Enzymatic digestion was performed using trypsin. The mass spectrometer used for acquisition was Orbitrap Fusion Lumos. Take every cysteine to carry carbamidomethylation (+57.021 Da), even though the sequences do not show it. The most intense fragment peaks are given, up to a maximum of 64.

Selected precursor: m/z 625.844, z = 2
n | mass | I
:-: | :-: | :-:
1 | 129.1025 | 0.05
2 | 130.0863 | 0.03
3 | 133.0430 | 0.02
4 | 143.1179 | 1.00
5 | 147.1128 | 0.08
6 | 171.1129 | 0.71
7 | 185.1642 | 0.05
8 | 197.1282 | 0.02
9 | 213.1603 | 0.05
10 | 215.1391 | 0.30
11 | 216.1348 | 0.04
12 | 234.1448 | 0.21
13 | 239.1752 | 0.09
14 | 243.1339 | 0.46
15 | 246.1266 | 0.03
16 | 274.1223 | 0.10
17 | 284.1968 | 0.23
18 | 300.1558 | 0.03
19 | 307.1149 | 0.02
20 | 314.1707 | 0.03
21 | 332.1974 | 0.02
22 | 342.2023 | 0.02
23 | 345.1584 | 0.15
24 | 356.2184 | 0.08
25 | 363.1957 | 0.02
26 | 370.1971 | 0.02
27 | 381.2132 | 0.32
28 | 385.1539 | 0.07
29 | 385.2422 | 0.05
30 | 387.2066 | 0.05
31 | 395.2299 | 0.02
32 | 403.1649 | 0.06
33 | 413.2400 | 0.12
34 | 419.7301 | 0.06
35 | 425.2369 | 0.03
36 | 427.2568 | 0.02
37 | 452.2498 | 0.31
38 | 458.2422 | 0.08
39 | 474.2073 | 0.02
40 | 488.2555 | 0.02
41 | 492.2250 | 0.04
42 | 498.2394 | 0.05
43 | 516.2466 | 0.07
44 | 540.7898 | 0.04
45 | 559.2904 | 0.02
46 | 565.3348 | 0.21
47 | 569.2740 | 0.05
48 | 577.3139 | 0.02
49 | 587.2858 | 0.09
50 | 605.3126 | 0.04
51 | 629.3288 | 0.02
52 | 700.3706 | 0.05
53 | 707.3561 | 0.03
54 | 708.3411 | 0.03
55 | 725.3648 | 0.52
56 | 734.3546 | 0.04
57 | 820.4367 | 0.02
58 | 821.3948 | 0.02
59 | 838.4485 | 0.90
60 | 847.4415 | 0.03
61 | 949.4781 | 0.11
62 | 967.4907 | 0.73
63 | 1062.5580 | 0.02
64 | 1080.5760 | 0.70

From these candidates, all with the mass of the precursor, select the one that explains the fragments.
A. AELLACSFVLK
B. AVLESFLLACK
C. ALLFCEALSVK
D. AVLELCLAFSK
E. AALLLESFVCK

(D)

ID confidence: 99%
Assigned peaks:
| m/z | ion |
|---|---|
| 129.1025 | y1-H2O |
| 130.0863 | y1-NH3 |
| 133.0430 | immonium C(cam) |
| 143.1179 | a2 |
| 147.1128 | y1 |
| 171.1129 | b2 |
| 185.1642 | internal VL-CO |
| 213.1603 | internal VL |
| 215.1391 | internal LE-CO |
| 216.1348 | y2-H2O |
| 234.1448 | y2 |
| 243.1339 | internal LE |
| 246.1266 | internal LC-CO |
| 274.1223 | internal LC |
| 284.1968 | b3 |
| 332.1974 | internal LAF |
| 342.2023 | internal VLE |
| 345.1584 | internal CLA |
| 356.2184 | internal LEL |
| 381.2132 | y3 |
| 385.1539 | internal ELC-H2O |
| 385.2422 | a4 |
| 387.2066 | internal LCL |
| 395.2299 | b4-H2O |
| 403.1649 | internal ELC |
| 413.2400 | b4 |
| 419.7301 | y7++ |
| 452.2498 | y4 |
| 458.2422 | internal LCLA |
| 492.2250 | internal CLAF |
| 516.2466 | internal LELC |
| 540.7898 | y9++ |
| 565.3348 | y5 |
| 707.3561 | y6-H2O |
| 708.3411 | y6-NH3 |
| 725.3648 | y6 |
| 820.4367 | y7-H2O |
| 838.4485 | y7 |
| 949.4781 | y8-H2O |
| 967.4907 | y8 |
| 1062.5580 | y9-H2O |
| 1080.5760 | y9 |